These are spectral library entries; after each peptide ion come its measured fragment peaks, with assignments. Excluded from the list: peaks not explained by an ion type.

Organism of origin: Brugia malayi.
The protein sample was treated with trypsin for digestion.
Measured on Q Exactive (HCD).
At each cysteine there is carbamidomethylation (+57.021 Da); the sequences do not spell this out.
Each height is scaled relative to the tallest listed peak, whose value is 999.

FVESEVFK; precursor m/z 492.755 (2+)
102.055 (97) <immonium E>
120.081 (999) <immonium F>
129.102 (105) <y1-H2O>
130.086 (77) <y1-NH3>
147.112 (86) <y1>
189.087 (26) <internal ES-CO>
199.071 (64) <internal ES-H2O>
201.123 (65) <internal VE-CO>
217.081 (57) <internal ES>
219.149 (311) <a2>
229.118 (38) <internal VE>
247.143 (60) <b2>
294.180 (106) <y2>
316.149 (23) <internal VES>
328.113 (69) <internal ESE-H2O>
346.123 (46) <internal ESE>
393.248 (31) <y3>
445.191 (26) <internal VESE>
609.322 (41) <y5>
720.354 (35) <y6-H2O>
738.365 (221) <y6>
837.433 (49) <y7>
Reliability: 99%

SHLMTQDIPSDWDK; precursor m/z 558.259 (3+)
101.071 (81) <immonium Q>
110.071 (118) <immonium H>
129.102 (87) <y1-H2O>
130.086 (57) <y1-NH3>
147.112 (111) <y1>
157.096 (78) <internal PS-CO>
159.091 (178) <immonium W>
185.091 (49) <internal PS>
225.097 (723) <b2>
244.091 (53) <internal QD>
262.138 (104) <y2>
282.107 (107) <internal PSD-H2O>
300.117 (280) <internal PSD>
320.170 (60) <b3-H2O>
338.181 (629) <b3>
345.138 (59) <internal TQD>
374.167 (388) <y6(2+)>
398.668 (49) <b7-NH3(2+)>
407.181 (118) <b7(2+)>
448.217 (147) <y3>
469.221 (166) <b4>
486.195 (62) <internal PSDW>
563.242 (70) <y4>
570.266 (74) <b5>
601.222 (120) <internal PSDWD>
650.273 (179) <y5>
698.323 (58) <b6>
729.315 (55) <y6-H2O>
747.327 (999) <y6>
813.351 (608) <b7>
926.432 (75) <b8>
Reliability: 99%

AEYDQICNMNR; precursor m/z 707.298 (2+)
101.071 (133) <immonium Q>
102.055 (227) <immonium E>
112.087 (57) <immonium R-NH3>
133.042 (85) <immonium C(cam)>
136.075 (999) <immonium Y>
158.092 (68) <y1-NH3>
173.091 (422) <a2>
175.118 (190) <y1>
201.086 (368) <b2>
244.092 (131) <internal DQ>
251.102 (85) <internal YD-CO>
272.134 (99) <y2-NH3>
275.080 (120) <internal CN>
279.096 (152) <internal YD>
289.161 (115) <y2>
407.154 (113) <internal YDQ>
420.201 (87) <y3>
517.216 (61) <y4-NH3>
534.244 (185) <y4>
694.273 (622) <y5>
807.357 (287) <y6>
918.389 (77) <y7-NH3>
935.413 (179) <y7>
1050.443 (218) <y8>
1213.507 (125) <y9>
Reliability: 99%

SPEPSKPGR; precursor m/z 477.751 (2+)
102.055 (369) <immonium E>
157.097 (702) <a2>
158.092 (286) <y1-NH3>
167.081 (256) <b2-H2O>
175.118 (328) <y1>
185.091 (527) <b2>
286.139 (276) <a3>
312.165 (267) <y3-NH3>
329.192 (415) <y3>
544.317 (182) <y5>
641.370 (999) <y6>
Reliability: 90%